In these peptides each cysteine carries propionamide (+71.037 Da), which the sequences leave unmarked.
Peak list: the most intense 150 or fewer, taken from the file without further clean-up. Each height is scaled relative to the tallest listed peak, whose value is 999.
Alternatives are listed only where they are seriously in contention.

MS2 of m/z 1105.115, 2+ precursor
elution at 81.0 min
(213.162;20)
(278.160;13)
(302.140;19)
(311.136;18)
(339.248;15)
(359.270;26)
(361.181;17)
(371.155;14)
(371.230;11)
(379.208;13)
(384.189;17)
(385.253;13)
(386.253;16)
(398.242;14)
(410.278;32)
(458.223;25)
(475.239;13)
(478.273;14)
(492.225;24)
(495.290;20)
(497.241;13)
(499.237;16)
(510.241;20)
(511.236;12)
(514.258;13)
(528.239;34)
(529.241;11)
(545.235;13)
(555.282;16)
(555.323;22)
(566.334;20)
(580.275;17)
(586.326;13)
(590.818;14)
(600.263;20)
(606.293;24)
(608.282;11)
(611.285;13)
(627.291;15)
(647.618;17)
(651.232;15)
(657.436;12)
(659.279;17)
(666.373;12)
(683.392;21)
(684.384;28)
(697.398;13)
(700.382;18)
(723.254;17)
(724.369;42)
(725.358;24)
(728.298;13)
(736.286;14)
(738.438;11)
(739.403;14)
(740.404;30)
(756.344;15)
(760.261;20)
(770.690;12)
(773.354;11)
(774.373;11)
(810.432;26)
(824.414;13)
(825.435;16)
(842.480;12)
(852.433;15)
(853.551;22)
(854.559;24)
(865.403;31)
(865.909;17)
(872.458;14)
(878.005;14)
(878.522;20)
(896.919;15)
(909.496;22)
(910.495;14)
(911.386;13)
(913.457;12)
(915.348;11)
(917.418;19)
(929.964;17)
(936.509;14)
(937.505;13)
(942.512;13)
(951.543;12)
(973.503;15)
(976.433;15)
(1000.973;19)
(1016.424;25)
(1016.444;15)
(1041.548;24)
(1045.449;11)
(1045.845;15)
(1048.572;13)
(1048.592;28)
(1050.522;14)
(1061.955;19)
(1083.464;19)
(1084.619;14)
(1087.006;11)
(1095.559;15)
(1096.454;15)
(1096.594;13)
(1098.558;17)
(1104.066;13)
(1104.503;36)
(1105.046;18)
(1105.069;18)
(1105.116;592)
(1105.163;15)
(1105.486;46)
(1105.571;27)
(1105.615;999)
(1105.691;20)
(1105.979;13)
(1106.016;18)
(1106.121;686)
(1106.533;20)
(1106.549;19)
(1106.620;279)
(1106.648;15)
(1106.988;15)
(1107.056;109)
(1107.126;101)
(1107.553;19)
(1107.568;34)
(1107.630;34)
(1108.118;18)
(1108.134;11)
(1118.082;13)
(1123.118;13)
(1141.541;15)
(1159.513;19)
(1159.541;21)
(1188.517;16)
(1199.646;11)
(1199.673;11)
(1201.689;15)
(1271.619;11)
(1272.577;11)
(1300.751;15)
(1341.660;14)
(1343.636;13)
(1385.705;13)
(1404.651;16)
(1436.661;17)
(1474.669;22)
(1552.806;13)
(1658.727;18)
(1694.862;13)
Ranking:
  (+42.01)-ASEKPLAAVTCTAPVNIAVIK	good
Modifications: acetylation on the N-terminus
Chemical formula: C98H169N25O30S
Organism: Homo sapiens
Precursor neutral mass: 2208.215 Da
Stretches of unproven order: S2-K4, L6-A7, C11-A13, P14-V15, N16-A18, V19-K21
Assignments:
  302.140 a3
  359.270 y3
  458.223 b4
  555.282 b5
  657.436 y6
  739.403 b7
  810.432 b8
  853.551 y8
  854.559 y8 iso1
  909.496 b9
  910.495 b9 iso1
  1048.592 y20^2
  1096.594 precursor-NH3^2
  1105.116 precursor^2
  1199.673 y11
  1300.751 y12
  1552.806 b15

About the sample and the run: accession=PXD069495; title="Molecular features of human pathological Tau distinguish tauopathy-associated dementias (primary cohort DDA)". organism=Homo sapiens. Conditions of this sample: material: cerebral cortex; clinical group: Alzheimer disease; extract: sarkosyl-insoluble fraction. Digestion: trypsin. The instrument used was timsTOF Pro.